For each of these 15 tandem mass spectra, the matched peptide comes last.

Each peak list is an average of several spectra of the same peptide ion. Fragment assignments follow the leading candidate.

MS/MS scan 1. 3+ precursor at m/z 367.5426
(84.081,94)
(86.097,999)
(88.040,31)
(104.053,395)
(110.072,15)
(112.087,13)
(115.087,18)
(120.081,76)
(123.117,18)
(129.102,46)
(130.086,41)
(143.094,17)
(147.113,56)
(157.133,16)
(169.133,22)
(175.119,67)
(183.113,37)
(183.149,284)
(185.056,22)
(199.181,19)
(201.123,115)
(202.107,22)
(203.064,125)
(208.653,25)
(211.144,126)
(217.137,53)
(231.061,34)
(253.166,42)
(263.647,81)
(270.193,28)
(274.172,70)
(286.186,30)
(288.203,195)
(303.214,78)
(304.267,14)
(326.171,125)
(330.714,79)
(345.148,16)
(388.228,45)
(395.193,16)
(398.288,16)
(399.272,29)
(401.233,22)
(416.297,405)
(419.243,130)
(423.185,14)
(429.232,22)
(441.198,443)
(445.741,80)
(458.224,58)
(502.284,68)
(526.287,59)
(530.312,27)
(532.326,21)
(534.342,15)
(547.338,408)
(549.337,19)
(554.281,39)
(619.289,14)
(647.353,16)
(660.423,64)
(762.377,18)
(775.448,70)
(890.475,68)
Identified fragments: 86.097 immonium L/I, 441.198 b4, 547.338 y4, 416.297 y3, 104.053 immonium M, 183.149 a2, 211.144 b2, 326.171 b3, 203.064 internal DD-CO, 84.081 immonium K-NH3, 445.741 y7 2+, 330.714 y5 2+, 303.214 y2, 775.448 y6, 274.172 y4 2+, 890.475 y7, 502.284 y8 2+, 660.423 y5, 526.287 a5, 147.113 y1, 129.102 y1-H2O, 388.228 y6 2+, 130.086 y1-NH3, 554.281 b5, 231.061 internal DD, 88.040 immonium D, 286.186 y2-NH3, 399.272 y3-NH3, 270.193 internal LR, 530.312 y4-NH3, 208.653 y3 2+, 401.233 internal MLR, 398.288 y3-H2O, 423.185 b4-H2O, 112.087 immonium R-NH3
Candidate: PLDDIMLRK (near certain, 99%)
Modifications: none; Matched intensity: 79%; Backbone bonds with an ion: 8 of 8

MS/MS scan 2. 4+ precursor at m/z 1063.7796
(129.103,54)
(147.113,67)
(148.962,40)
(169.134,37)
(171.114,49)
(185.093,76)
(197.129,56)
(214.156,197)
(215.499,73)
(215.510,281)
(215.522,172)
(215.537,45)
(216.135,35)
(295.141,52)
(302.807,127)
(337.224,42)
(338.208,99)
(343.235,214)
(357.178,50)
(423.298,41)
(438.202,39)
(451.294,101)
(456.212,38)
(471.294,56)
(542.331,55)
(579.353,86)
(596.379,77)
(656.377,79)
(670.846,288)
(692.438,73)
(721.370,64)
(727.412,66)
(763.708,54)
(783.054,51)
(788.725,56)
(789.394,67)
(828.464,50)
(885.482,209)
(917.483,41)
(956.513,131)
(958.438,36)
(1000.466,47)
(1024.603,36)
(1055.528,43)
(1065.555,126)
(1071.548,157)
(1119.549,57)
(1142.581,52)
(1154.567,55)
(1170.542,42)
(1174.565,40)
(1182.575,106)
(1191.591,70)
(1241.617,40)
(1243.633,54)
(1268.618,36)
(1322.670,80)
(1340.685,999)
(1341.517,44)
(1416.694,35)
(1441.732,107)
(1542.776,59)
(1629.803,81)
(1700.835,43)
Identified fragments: 1340.685 y15, 670.846 y15 2+, 343.235 y3, 885.482 y10, 214.156 a2, 1071.548 y12, 956.513 y11, 1441.732 y16, 1182.575 b25-H2O 2+, 451.294 b4-NH3, 338.208 b3-NH3, 579.353 b5-NH3, 1629.803 y18, 1322.670 y15-H2O, 656.377 y7, 596.379 b5, 692.438 b6-NH3, 1191.591 b25 2+, 147.113 y1, 727.412 y8, 721.370 y16 2+, 1542.776 y17, 1119.549 b23 2+, 471.294 y5, 197.129 internal PV, 542.331 y6, 1154.567 b24-NH3 2+, 1243.633 y14, 129.103 y1-H2O, 1142.581 y13, 357.178 internal QID, 828.464 y9, 171.114 internal VA, 1700.835 y19, 1055.528 b22 2+, 337.224 b3-H2O, 917.483 b19-NH3 2+, 456.212 internal PTADA, 169.134 internal PV-CO, 1024.603 b9
Candidate: QILLQIDSLSSGGAAAHSTSGDQSGVAASTTPTADAGTANAGAPVK (very likely, 90%)
Modifications: none; Matched intensity: 72%; Backbone bonds with an ion: 22 of 45

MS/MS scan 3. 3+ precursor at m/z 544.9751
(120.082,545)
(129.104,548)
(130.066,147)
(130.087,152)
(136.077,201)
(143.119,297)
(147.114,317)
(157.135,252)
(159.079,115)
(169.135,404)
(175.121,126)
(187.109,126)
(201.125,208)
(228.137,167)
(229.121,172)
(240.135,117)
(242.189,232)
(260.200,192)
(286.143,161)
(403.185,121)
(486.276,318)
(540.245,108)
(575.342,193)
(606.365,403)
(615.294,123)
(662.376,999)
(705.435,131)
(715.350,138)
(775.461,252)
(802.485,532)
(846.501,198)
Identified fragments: 129.104 y1-H2O, 120.082 immonium F, 802.485 y8, 606.365 y6, 486.276 internal PVFAA, 147.114 y1, 201.125 y2-NH3, 130.087 y1-NH3, 715.350 b7-NH3, 705.435 y7, 615.294 b6-H2O
Candidate: QFGNSVVVPVFAAVAK (very likely, 90%)
Modifications: none; Matched intensity: 43%; Backbone bonds with an ion: 4 of 15

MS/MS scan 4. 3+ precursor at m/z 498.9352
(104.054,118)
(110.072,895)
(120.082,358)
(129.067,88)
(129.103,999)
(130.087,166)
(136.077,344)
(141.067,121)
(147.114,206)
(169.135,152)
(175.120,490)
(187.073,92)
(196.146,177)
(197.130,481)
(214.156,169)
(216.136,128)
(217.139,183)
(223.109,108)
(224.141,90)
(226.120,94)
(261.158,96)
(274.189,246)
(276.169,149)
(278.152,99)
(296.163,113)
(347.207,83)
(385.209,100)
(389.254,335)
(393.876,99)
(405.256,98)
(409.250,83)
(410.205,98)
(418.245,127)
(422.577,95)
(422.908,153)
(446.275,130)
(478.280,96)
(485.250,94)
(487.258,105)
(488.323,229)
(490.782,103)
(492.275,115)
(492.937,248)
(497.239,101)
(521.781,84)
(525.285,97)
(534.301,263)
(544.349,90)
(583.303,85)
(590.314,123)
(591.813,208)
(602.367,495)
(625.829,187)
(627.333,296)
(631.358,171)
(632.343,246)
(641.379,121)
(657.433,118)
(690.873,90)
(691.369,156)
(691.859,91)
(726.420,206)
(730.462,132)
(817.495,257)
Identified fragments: 602.367 y5, 175.120 y1, 136.077 immonium Y, 389.254 y3, 627.333 y11 2+, 534.301 y9 2+, 817.495 y7, 492.937 precursor-H2O 3+, 488.323 y4, 591.813 y10 2+, 214.156 a2, 276.169 y2, 730.462 y6, 296.163 b3-NH3, 490.782 y8 2+, 497.239 b5-H2O, 410.205 b4-H2O, 224.141 b2-H2O, 583.303 y10-NH3 2+, 409.250 y7 2+
Candidate: QLADSYSKNVITR (near certain, 99%)
Modifications: none; Matched intensity: 35%; Backbone bonds with an ion: 11 of 12

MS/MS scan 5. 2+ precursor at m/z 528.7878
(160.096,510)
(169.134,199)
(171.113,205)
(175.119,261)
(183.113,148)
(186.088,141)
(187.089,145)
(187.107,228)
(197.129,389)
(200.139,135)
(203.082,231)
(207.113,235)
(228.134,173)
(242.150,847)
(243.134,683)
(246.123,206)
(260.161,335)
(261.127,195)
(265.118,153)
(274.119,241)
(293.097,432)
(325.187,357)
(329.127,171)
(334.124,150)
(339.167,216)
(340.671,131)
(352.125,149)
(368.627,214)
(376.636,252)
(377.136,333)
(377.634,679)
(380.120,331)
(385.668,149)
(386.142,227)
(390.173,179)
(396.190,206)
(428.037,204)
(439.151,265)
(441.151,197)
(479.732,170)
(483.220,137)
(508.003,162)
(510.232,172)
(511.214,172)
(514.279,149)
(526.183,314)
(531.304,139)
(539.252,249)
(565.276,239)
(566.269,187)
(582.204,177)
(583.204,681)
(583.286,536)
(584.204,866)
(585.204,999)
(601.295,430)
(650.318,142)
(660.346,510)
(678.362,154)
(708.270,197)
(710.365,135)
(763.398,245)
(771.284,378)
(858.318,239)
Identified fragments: 242.150 y2-H2O, 243.134 y2-NH3, 583.286 b6-H2O, 601.295 b6, 260.161 y2, 339.167 b3-NH3, 396.190 b4-NH3, 228.134 b2, 483.220 b5-NH3, 200.139 a2
Candidate: QVQGSTPVQL (very likely, 90%)
Modifications: none; Matched intensity: 20%; Backbone bonds with an ion: 3 of 9

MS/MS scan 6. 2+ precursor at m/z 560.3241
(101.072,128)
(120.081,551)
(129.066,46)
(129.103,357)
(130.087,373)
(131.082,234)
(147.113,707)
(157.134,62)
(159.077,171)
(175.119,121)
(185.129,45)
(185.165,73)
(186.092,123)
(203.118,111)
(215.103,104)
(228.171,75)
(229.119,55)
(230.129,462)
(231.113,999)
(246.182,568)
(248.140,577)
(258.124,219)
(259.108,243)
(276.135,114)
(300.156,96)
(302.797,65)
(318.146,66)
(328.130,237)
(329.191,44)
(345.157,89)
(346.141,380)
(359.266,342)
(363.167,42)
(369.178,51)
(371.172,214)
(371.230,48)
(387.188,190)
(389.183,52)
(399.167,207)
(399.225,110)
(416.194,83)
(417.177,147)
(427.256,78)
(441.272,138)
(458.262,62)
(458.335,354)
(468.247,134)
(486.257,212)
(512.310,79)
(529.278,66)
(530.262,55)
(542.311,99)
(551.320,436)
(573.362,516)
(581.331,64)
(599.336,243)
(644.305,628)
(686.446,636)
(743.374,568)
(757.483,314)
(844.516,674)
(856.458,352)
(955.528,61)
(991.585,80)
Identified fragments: 147.113 y1, 844.516 y8, 686.446 y6, 644.305 b6-H2O, 248.140 a2, 246.182 y2, 743.374 b7-H2O, 120.081 immonium F, 573.362 y5, 551.320 precursor-H2O 2+, 346.141 b3-NH3, 130.087 y1-NH3, 129.103 y1-H2O, 458.335 y4, 856.458 b8-H2O, 359.266 y3, 757.483 y7, 259.108 b2-NH3, 131.082 internal SA-CO, 258.124 b2-H2O, 387.188 internal SALD, 159.077 internal SA, 417.177 b4-NH3, 441.272 internal LDVL, 101.072 a1, 276.135 b2, 399.225 internal ALDV, 215.103 internal DV, 300.156 internal ALD, 345.157 b3-H2O, 416.194 b4-H2O, 991.585 y9, 427.256 internal DVLV, 228.171 y2-H2O, 529.278 b5-H2O, 157.134 internal AL-CO, 955.528 b9-H2O, 229.119 internal LD, 530.262 b5-NH3, 185.129 internal AL, 363.167 b3
Candidate: QFSALDVLVK (near certain, 99%)
Modifications: none; Matched intensity: 74%; Backbone bonds with an ion: 9 of 9

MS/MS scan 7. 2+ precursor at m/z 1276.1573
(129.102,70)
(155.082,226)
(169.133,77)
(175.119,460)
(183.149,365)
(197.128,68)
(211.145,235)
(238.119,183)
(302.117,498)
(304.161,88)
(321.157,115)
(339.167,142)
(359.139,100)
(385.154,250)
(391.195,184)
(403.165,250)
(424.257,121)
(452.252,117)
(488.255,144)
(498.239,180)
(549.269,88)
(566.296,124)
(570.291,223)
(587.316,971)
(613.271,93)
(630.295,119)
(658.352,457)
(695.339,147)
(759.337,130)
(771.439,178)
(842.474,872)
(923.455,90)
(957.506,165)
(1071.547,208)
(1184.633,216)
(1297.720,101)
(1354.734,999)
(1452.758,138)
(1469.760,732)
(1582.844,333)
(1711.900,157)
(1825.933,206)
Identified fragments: 1354.734 y13, 587.316 y5, 842.474 y8, 1469.760 y14, 302.117 internal PGM(+15.99), 175.119 y1, 658.352 y6, 183.149 a2, 1582.844 y15, 403.165 internal PGM(+15.99)T, 211.145 b2, 155.082 internal PG, 570.291 y5-NH3, 1184.633 y11, 1071.547 y10, 1825.933 y17, 391.195 y3, 771.439 y7, 957.506 y9, 1711.900 y16, 630.295 internal PGM(+15.99)TLN, 1297.720 y12, 304.161 y2, 169.133 internal PV-CO, 197.128 internal PV
Candidate: PLPGM(+15.99)TLNELN(+0.98)GLLNDALAPVSER (near certain, 99%)
Modifications: oxidation on M5 and deamidation on N11; Matched intensity: 79%; Backbone bonds with an ion: 17 of 23

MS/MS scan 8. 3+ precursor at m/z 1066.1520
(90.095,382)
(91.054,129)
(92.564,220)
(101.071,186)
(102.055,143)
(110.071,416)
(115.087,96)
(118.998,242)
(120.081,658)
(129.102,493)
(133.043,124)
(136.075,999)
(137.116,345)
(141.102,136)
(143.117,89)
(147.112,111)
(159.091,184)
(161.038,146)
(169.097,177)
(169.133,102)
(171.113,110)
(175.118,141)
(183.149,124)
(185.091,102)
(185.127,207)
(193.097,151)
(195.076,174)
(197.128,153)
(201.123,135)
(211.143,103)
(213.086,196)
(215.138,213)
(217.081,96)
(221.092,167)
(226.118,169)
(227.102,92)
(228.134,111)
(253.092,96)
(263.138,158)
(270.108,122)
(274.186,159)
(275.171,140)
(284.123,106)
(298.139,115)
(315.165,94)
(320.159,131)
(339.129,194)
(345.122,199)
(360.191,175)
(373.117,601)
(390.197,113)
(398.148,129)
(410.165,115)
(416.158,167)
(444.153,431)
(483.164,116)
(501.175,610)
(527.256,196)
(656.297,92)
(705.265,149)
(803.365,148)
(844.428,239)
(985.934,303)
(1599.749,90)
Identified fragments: 136.075 immonium Y, 120.081 immonium F, 501.175 b6, 373.117 b4, 129.102 y1-H2O, 444.153 b5, 110.071 immonium H, 345.122 a4, 213.086 b2, 527.256 y5, 195.076 b2-H2O, 416.158 a5, 221.092 internal GY, 263.138 internal YV, 193.097 internal GY-CO, 705.265 b8, 803.365 y7, 161.038 internal GC, 102.055 immonium E, 275.171 y3, 201.123 y2-NH3, 320.159 internal GYV, 133.043 internal GC-CO, 270.108 b3, 483.164 b6-H2O, 390.197 y4, 147.112 y1, 185.091 a2, 217.081 internal SE, 253.092 internal HD, 656.297 y6, 227.102 internal EP, 1599.749 y14
Candidate: Q(-17.03)TGCAGFGYVLDSVSEPDKDDLLFEHDGAK (very likely, 90%)
Modifications: cyclisation to pyroglutamate on Q1; Matched intensity: 60%; Backbone bonds with an ion: 13 of 29

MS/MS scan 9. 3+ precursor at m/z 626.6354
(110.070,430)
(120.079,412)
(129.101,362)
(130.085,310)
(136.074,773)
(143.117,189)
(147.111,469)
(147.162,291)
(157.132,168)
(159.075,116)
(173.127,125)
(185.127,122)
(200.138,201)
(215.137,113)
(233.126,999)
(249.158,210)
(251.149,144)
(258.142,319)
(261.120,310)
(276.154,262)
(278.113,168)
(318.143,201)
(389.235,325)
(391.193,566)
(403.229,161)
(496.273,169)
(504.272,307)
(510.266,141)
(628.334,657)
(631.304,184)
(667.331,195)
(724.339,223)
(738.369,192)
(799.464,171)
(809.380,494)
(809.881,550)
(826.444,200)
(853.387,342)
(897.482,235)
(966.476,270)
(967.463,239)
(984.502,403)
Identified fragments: 233.126 a2, 136.074 immonium Y, 809.881 y15 2+ 13C, 809.380 y15 2+, 147.111 y1, 110.070 immonium H, 129.101 y1-H2O, 853.387 y7, 389.235 y3, 258.142 y2-H2O, 261.120 b2, 130.085 y1-NH3, 504.272 y4, 966.476 y8, 276.154 y2, 967.463 y8 13C, 724.339 y13 2+, 318.143 b3, 738.369 y6, 631.304 y11 2+, 251.149 internal HI, 159.075 internal TG
Candidate: PYGIDATGHIDYADLEK (near certain, 99%)
Modifications: none; Matched intensity: 62%; Backbone bonds with an ion: 11 of 16

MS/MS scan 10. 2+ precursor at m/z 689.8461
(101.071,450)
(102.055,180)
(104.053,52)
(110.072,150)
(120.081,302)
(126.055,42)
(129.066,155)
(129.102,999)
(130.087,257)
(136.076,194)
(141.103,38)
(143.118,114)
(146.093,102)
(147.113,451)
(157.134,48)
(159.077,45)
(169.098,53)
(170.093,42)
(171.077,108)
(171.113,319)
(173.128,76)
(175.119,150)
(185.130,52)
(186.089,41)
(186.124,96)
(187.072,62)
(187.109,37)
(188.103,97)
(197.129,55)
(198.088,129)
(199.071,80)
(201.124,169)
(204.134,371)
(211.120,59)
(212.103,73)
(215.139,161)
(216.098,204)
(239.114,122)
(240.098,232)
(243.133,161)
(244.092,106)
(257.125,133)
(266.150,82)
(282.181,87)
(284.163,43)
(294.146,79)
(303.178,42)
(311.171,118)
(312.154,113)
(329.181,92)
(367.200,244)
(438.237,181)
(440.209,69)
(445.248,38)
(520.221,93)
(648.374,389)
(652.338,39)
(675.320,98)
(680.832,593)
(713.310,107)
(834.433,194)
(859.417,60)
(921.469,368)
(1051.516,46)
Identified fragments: 129.102 y1-H2O, 680.832 precursor-H2O 2+, 147.113 y1, 101.071 a1, 648.374 y6, 204.134 y2, 921.469 y9, 130.087 y1-NH3, 367.200 y3, 216.098 b2, 834.433 y8, 136.076 immonium Y, 438.237 y4, 102.055 immonium E, 201.124 internal SL, 243.133 internal LE, 215.139 internal LE-CO, 198.088 b2-H2O, 311.171 b3-H2O, 312.154 b3-NH3, 713.310 b7-H2O, 188.103 a2, 186.124 y2-H2O, 329.181 b3, 282.181 internal PLA, 199.071 b2-NH3, 173.128 internal SL-CO, 440.209 b4-H2O, 187.072 internal GE, 185.130 internal LA, 157.134 internal LA-CO, 159.077 internal GE-CO, 445.248 internal PLAY, 187.109 y2-NH3
Candidate: QSLESGEPLAYGK (near certain, 99%)
Modifications: none; Matched intensity: 70%; Backbone bonds with an ion: 9 of 12

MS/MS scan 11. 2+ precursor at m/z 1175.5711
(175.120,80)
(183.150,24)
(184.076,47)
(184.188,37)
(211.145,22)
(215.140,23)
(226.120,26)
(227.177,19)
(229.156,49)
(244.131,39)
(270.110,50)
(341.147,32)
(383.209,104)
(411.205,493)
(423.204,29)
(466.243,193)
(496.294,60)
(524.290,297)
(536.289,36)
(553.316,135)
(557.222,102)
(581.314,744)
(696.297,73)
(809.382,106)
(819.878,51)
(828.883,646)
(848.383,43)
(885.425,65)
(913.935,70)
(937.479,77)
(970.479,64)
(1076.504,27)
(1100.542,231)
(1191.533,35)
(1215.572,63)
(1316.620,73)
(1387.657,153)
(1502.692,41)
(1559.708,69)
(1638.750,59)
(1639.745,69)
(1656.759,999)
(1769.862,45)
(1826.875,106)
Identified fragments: 1656.759 y14, 581.314 b5, 828.883 y14 2+, 411.205 b3, 524.290 b4, 1100.542 y8, 466.243 y3, 1387.657 y11, 553.316 a5, 1826.875 y16, 809.382 y6, 383.209 a3, 557.222 internal PGDATD, 175.120 y1, 937.479 y7, 696.297 y5, 1316.620 y10, 913.935 y16 2+, 1559.708 y13, 1639.745 y14-NH3, 970.479 y17 2+, 1215.572 y9, 496.294 a4, 1638.750 y14-H2O, 819.878 y14-H2O 2+, 270.110 internal PGD, 1502.692 y12, 341.147 internal PGDA, 183.150 internal LP-CO, 211.145 internal LP, 227.177 internal IL
Candidate: Q(-17.03)WILGLPGDATDYKLDDQYR (near certain, 99%)
Modifications: cyclisation to pyroglutamate on Q1; Matched intensity: 91%; Backbone bonds with an ion: 15 of 19

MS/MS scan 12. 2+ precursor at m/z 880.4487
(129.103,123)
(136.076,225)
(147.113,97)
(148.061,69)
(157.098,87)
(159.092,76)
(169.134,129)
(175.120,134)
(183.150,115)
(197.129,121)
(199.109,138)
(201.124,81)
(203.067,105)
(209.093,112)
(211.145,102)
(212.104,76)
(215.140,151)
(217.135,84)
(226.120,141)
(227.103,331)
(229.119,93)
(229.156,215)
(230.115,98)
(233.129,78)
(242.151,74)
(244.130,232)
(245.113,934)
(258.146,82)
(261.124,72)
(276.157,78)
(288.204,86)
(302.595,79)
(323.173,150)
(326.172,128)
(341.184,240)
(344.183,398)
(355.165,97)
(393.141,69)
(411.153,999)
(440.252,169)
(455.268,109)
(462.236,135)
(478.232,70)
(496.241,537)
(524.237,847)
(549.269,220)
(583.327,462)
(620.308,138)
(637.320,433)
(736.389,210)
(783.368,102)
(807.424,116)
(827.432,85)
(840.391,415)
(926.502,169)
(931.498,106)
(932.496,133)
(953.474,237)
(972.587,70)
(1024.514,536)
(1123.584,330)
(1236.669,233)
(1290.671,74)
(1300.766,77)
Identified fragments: 411.153 b4, 524.237 b5, 496.241 a5, 1024.514 y9, 637.320 b6, 840.391 y7, 1123.584 y10, 953.474 y8, 1236.669 y11, 136.076 immonium Y, 549.269 y4, 736.389 b7, 620.308 y5, 462.236 y3, 129.103 y1-H2O, 807.424 b8, 209.093 b2, 203.067 internal SD, 783.368 y6, 147.113 y1, 229.119 internal DI, 258.146 y2-H2O, 201.124 internal DI-CO, 276.157 y2, 159.092 immonium W, 242.151 internal ALG, 393.141 b4-H2O
Candidate: Q(-17.03)PSDILVALGYASWEK (near certain, 99%)
Modifications: cyclisation to pyroglutamate on Q1; Matched intensity: 53%; Backbone bonds with an ion: 13 of 15

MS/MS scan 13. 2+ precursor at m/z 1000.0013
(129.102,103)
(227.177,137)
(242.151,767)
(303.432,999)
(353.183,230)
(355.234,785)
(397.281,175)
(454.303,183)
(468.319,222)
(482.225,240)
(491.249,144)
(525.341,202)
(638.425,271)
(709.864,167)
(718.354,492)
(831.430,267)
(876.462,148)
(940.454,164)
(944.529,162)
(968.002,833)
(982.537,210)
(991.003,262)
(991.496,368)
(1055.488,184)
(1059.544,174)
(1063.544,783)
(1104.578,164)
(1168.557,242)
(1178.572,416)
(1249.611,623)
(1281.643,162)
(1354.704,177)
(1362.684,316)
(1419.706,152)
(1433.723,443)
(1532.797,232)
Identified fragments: 968.002 precursor-CH4SO 2+, 718.354 b6, 991.496 precursor-NH3 2+, 831.430 b7, 991.003 precursor-H2O 2+, 1168.557 y10, 482.225 b4, 353.183 b3, 1055.488 y9, 1354.704 y12-CH4SO, 1059.544 b9, 709.864 y12 2+, 940.454 y8, 1104.578 y10-CH4SO, 1281.643 y11, 944.529 b8, 876.462 y8-CH4SO
Candidate: Q(-17.03)QLEVHLLDVAM(+15.99)DLYGR (very likely, 90%)
Modifications: cyclisation to pyroglutamate on Q1 and oxidation on M12; Matched intensity: 38%; Backbone bonds with an ion: 7 of 16

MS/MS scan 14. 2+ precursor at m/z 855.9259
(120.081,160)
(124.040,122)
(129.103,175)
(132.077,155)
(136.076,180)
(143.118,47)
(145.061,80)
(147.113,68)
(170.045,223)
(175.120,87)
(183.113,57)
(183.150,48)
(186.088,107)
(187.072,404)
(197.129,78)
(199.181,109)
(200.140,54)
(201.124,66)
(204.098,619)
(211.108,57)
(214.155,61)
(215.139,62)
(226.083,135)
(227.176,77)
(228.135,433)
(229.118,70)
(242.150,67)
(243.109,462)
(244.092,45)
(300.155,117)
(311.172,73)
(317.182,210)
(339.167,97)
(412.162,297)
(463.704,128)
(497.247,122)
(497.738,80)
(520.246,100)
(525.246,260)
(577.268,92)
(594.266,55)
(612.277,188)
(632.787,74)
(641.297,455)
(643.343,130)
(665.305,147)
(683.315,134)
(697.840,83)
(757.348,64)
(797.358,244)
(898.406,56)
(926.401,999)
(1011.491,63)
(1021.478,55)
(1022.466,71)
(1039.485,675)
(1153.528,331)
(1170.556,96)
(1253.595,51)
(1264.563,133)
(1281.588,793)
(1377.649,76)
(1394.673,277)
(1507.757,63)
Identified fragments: 926.401 b8, 1281.588 b11, 1039.485 b9, 204.098 y2, 243.109 internal NQ, 641.297 b11 2+, 228.135 internal IN, 187.072 y2-NH3, 1153.528 b10, 412.162 b3, 1394.673 b12, 525.246 b4, 797.358 b7, 317.182 y3, 612.277 b5, 136.076 immonium Y, 665.305 b6-H2O, 226.083 internal NE-H2O, 683.315 b6, 1264.563 b11-NH3, 463.704 b8 2+, 497.247 a4, 300.155 y3-NH3, 199.181 internal II-CO, 186.088 y2-H2O, 520.246 b9 2+, 577.268 b10 2+, 697.840 b12 2+, 227.176 internal II, 1377.649 b12-NH3, 632.787 b11-NH3 2+, 1022.466 b9-NH3, 242.150 internal QI, 201.124 internal LS, 1011.491 a9, 1507.757 b13, 214.155 internal QI-CO, 183.113 internal LS-H2O, 898.406 a8, 1021.478 b9-H2O, 594.266 b5-H2O, 200.140 internal IN-CO, 1253.595 a11, 244.092 internal NE
Candidate: Q(-17.03)YHLSANEINQIINA (near certain, 99%)
Modifications: cyclisation to pyroglutamate on Q1; Matched intensity: 82%; Backbone bonds with an ion: 11 of 14

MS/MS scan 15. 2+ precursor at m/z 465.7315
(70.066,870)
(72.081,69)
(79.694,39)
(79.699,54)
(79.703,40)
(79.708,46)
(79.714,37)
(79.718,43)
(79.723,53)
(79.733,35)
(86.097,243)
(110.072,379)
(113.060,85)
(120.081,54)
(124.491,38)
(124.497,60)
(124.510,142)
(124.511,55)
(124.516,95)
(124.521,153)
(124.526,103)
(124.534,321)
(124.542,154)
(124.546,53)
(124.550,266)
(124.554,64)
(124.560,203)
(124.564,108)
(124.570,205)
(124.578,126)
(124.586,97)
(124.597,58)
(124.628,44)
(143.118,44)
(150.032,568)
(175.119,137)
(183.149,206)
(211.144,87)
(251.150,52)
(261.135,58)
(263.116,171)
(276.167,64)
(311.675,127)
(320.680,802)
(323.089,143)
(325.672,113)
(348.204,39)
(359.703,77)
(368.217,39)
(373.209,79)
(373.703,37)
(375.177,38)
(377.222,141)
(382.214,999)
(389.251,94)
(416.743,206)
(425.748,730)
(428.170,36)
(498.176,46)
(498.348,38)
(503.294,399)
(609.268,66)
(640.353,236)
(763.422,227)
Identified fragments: 70.066 immonium P, 503.294 y4, 110.072 immonium H, 86.097 immonium L/I, 416.743 precursor-H3PO4 2+, 183.149 a2, 175.119 y1, 389.251 y3, 211.144 b2, 276.167 y2, 428.170 b3
Candidate: PLH(+79.97)NLTR (near certain, 99%)
Modifications: phosphorylation on H3; Matched intensity: 26%; Backbone bonds with an ion: 5 of 6

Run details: Species: Escherichia coli. Fragmentation | HCD.